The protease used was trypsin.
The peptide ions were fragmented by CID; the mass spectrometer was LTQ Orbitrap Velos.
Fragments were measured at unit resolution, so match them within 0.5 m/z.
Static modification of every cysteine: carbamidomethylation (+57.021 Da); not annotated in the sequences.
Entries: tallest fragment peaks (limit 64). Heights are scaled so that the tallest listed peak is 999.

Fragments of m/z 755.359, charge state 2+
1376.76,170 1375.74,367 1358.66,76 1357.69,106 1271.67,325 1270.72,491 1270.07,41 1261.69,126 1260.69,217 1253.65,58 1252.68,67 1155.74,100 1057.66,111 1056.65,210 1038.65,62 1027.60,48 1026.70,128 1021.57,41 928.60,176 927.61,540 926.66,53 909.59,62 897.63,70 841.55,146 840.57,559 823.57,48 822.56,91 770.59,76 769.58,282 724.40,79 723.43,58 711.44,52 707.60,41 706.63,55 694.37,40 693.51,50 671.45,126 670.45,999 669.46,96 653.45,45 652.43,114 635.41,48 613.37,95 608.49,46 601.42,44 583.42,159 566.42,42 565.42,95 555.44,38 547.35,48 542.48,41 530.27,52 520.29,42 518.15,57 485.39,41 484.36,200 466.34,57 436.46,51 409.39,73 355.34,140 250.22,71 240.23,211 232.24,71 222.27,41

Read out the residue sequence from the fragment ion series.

In neutral form, the 2+ precursor at m/z 755.359 has a mass of 1508.703 Da.

y ions, from the C-terminus, starting at water plus a proton (19.018):
y ion 240.23: +221.21 = unidentified residues
y ion 355.34: +115.11 = D
y ion 484.36: +129.02 = E
y ion 613.37: +129.01 = E
y ion 769.58: +156.21 = a gap consistent with R, or G + V
y ion 840.57: +70.99 = A
y ion 927.61: +87.04 = S
y ion 1056.65: +129.04 = E
y ion 1260.69: +204.04 = a gap consistent with F + G, or G + M(+15.99)
y ion 1375.74: +115.05 = D
The last y ion falls 133.97 short of MH+, which corresponds to unidentified residues

b series, N-terminal residue first, counted from a proton (1.007):
b ion 250.22: +249.21 = unidentified residues
b ion 583.42: +333.20 = a gap consistent with F + W, or M(+15.99) + W
b ion 897.63: +314.21 = a gap consistent with K/Q + W
b ion 1026.70: +129.07 = E
b ion 1155.74: +129.04 = E
b ion 1270.72: +114.98 = D
b ion 1357.69: +86.97 = S
From: last b ion; to: whole peptide (MH+ - H2O); difference: 134.01 = unidentified residues

The steps fix {133.97}D{204.04}ESA{156.21}EEDS{134.01}, where a mass stands for residues that they leave open.

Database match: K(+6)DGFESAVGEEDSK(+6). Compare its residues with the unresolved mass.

Gap 133.97 -> K(+6) (134.115)
Gap 204.04 -> GF (204.090)
Gap 156.21 -> VG (156.090)
Gap 134.01 -> K(+6) (134.115)
The peptide's calculated mass is 1508.703 Da.

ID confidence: 0.99
Marked peaks:
232.24  b2-18
240.23  y2
250.22  b2
355.34  y3
436.46  b4-18
466.34  y4-18
484.36  y4
485.39  y4 iso1
555.44  a5
565.42  b5-18
583.42  b5
613.37  y5
652.43  b6-18 or y6-18
670.45  y6 or b6
723.43  b7-18
724.40  b7-17
769.58  y7
770.59  y7 iso1
822.56  b8-18 or y8-18
840.57  y8
841.55  y8 iso1
897.63  b9
909.59  y9-18
927.61  y9
928.60  y9 iso1
1026.70  b10
1027.60  b10 iso1
1038.65  y10-18
1056.65  y10
1057.66  y10 iso1
1155.74  b11
1252.68  b12-18
1260.69  y12
1261.69  y12 iso1
1270.72  b12
1271.67  b12 iso1
1357.69  b13
1375.74  y13
1376.76  y13 iso1